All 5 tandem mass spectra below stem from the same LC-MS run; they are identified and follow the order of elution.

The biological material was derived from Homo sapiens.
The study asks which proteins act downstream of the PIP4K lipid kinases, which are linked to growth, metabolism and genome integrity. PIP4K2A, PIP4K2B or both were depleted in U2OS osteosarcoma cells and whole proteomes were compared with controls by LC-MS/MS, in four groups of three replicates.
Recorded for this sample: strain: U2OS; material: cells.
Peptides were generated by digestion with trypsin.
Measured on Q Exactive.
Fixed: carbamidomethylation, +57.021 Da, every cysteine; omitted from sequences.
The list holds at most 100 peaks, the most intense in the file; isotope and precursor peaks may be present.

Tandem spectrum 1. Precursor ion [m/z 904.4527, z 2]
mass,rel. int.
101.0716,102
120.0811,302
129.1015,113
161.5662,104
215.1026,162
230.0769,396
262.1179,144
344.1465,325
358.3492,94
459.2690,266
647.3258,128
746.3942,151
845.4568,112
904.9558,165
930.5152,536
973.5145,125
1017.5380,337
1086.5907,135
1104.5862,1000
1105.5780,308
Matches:
  VDEFNVSSPQFVGNLR (90%)
Chemical formula: C80H122N22O26 | Precursor mass error: +0.4 ppm | Backbone bonds with an ion: 6 of 15 | Order taken from the database: V1-D2, F4-V6, P9-V12, G13-R16
Peak assignments:
- 1104.59: y10
- 930.52: y8
- 1017.54: y9
- 344.15: b3
- 120.08: F immonium
- 459.27: y4
- 215.10: b2
- 262.12: int FN
- 101.07: Q immonium

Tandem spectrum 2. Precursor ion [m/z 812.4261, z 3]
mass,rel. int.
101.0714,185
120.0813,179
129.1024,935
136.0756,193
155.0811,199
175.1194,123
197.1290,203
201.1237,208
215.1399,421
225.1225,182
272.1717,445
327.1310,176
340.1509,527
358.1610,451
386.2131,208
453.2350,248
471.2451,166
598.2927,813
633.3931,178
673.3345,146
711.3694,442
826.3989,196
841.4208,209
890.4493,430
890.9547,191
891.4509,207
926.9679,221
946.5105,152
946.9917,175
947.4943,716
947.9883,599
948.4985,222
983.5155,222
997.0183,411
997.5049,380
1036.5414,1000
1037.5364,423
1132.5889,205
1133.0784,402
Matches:
  ELDILLQDTTKEPLDLPDNPR (90%)
Chemical formula: C106H175N27O38 | Precursor mass error: -1.1 ppm | Backbone bonds with an ion: 9 of 20 | Order taken from the database: E1-D3, L5-E12, P13-L14, P17-D18
Peak assignments:
- 1036.54: y9
- 598.29: y5
- 340.15: b3-H2O
- 358.16: b3
- 272.17: y2
- 711.37: y6
- 1037.54: y9 13C
- 215.14: a2
- 453.24: b4-H2O
- 386.21: y3
- 826.40: y7
- 101.07: Q immonium
- 225.12: b2-H2O
- 327.13: int PDN
- 471.25: b4
- 175.12: y1

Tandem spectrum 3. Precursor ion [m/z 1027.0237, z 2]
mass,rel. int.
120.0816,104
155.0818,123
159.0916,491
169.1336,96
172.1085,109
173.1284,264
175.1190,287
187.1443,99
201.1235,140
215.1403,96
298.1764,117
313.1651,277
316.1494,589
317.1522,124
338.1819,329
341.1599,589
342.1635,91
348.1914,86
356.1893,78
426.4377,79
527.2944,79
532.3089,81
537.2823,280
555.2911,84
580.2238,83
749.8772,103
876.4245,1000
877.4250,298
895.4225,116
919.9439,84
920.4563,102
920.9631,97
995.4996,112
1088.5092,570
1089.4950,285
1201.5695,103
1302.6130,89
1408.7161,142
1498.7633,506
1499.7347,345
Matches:
  TLPGWPVTLPDPGMSLTDR (90%)
Chemical formula: C92H145N23O28S | Precursor mass error: -1.1 ppm | Backbone bonds with an ion: 7 of 18 | Order taken from the database: T1-L2, P3-W5, P6-V7, P10-D11, P12-D18
Peak assignments:
- 876.42: y8
- 341.16: int PGW
- 1088.51: y10
- 1498.76: y14
- 159.09: W immonium
- 877.43: y8 13C
- 175.12: y1
- 537.28: b5-H2O
- 173.13: int VT-CO
- 201.12: int VT
- 155.08: int PG
- 298.18: int PVT
- 749.88: y14 2+
- 1201.57: y11
- 187.14: a2
- 215.14: b2
- 342.16: int PGW 13C
- 1302.61: y12
- 555.29: b5
- 919.94: y17 2+
- 527.29: a5

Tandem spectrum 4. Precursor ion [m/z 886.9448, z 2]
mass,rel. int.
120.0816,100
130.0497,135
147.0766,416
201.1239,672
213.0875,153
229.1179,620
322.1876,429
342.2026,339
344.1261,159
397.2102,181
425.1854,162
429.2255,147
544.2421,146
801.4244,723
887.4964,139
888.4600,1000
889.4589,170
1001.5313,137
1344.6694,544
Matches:
  DILSPDMISPPLGDFR (90%)
Chemical formula: C79H125N19O25S | Precursor mass error: -3.6 ppm | Backbone bonds with an ion: 5 of 15 | Order taken from the database: D1-I2, P5-S9, P10-D14, F15-R16
Peak assignments:
- 801.42: y7
- 201.12: a2
- 229.12: b2
- 1344.67: y12
- 322.19: y2
- 342.20: b3
- 344.13: int PDM
- 213.09: int PD
- 544.24: int PDMIS
- 120.08: F immonium

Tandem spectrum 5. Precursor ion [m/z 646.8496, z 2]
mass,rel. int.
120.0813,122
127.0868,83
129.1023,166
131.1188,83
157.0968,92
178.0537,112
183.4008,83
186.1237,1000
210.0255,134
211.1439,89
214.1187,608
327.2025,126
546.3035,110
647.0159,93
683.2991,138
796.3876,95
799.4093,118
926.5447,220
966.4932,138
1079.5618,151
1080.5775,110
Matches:
  NVIAVLEEFMK (90%)
Chemical formula: C59H97N13O17S | Precursor mass error: +0.0 ppm | Backbone bonds with an ion: 4 of 10 | Order taken from the database: N1-V2, A4-V5, E7-K11
Peak assignments:
- 186.12: a2
- 214.12: b2
- 129.10: y1-H2O
- 1079.56: y9
- 683.30: y5
- 966.49: y8
- 327.20: b3
- 120.08: F immonium
- 796.39: y6